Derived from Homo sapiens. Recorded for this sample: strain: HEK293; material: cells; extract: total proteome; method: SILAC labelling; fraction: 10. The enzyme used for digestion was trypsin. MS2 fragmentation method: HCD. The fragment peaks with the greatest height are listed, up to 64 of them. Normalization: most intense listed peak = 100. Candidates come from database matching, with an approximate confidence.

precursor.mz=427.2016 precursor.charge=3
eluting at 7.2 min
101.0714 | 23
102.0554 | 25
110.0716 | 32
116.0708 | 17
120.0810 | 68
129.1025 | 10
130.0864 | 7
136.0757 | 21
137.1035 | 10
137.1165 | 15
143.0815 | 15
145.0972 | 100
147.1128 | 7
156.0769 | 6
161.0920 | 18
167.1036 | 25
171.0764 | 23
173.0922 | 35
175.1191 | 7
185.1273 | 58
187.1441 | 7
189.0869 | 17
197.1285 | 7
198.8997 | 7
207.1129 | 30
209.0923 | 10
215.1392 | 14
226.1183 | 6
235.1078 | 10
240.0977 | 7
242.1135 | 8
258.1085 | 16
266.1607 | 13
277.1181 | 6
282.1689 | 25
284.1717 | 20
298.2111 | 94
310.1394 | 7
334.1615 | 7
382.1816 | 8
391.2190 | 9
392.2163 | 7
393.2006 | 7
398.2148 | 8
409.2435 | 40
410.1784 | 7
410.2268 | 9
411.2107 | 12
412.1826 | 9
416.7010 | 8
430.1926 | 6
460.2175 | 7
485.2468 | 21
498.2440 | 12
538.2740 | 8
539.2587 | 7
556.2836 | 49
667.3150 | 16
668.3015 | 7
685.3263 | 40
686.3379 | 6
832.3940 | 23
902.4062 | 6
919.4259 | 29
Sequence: TASTSFEASNHK
Reliability: very high, 99%
Modified residues: none
Precursor mass error: -0.8 ppm
Bond coverage: 9 of 11
Protein: U6 snRNA (guanine-N(2))-methyltransferase THUMPD2 (THUMPD2, Q9BTF0)
Protein positions: 453-464
Precursor neutral mass: 1278.583 Da
Stretches of unproven order: T1-A2, S3-T4
Peak assignments:
102.0554,immonium E
110.0716,immonium H
120.0810,immonium F
129.1025,y1-H2O
130.0864,y1-NH3
145.0972,a2
147.1128,y1
161.0920,int. ST-CO
171.0764,int. ST-H2O
173.0922,b2
189.0869,int. ST
207.1129,int. SF-CO
235.1078,int. SF
242.1135,b3-H2O
266.1607,y2-H2O
277.1181,int. FE
284.1717,y2
334.1615,y6-H2O^2
398.2148,y3
410.1784,int. ASNH
416.7010,y7^2
430.1926,b5-H2O
460.2175,y8^2
485.2468,y4
538.2740,y5-H2O
539.2587,y5-NH3
556.2836,y5
667.3150,y6-H2O
668.3015,y6-NH3
685.3263,y6
832.3940,y7
902.4062,y8-NH3
919.4259,y8